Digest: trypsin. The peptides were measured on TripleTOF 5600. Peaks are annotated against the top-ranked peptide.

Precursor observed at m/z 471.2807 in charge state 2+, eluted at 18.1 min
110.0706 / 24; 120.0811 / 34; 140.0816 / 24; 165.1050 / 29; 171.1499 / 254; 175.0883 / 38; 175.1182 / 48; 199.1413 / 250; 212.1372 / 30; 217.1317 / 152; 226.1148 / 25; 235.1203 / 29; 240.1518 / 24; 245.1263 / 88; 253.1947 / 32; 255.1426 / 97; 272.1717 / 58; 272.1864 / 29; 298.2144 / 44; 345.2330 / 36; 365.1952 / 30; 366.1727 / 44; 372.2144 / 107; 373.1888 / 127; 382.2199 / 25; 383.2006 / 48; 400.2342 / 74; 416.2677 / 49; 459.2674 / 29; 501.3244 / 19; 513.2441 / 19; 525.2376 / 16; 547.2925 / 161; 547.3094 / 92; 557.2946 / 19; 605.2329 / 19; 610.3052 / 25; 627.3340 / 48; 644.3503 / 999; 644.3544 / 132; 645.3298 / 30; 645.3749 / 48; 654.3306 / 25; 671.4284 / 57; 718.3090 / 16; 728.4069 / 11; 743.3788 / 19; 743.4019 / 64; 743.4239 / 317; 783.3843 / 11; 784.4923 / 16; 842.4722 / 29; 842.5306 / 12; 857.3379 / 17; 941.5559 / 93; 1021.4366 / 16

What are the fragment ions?
immonium F at 120.0811 | a2 at 171.1499 | y1 at 175.1182 | b2 at 199.1413 | internal PF-28 at 217.1317 | internal QP at 226.1148 | internal PF at 245.1263 | y2-17 at 255.1426 | y2 at 272.1717 | b3 at 298.2144 | y6^2 at 372.2144 | internal PFQ at 373.1888 | y3-18 at 382.2199 | y3-17 at 383.2006 | y3 at 400.2342 | y4 at 547.2925 | y5-17 at 627.3340 | y5 at 644.3503 | y6 at 743.4239 | y7 at 842.4722 | parent at 941.5559

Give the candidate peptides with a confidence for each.
1. VVVPFQPR [99%]

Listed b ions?
b2 and b3.

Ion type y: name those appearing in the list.
y1, y2, y3, y4, y5, y6 and y7.

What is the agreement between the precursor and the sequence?
By calculation the m/z is 471.2820, which means an error of -2.7 ppm.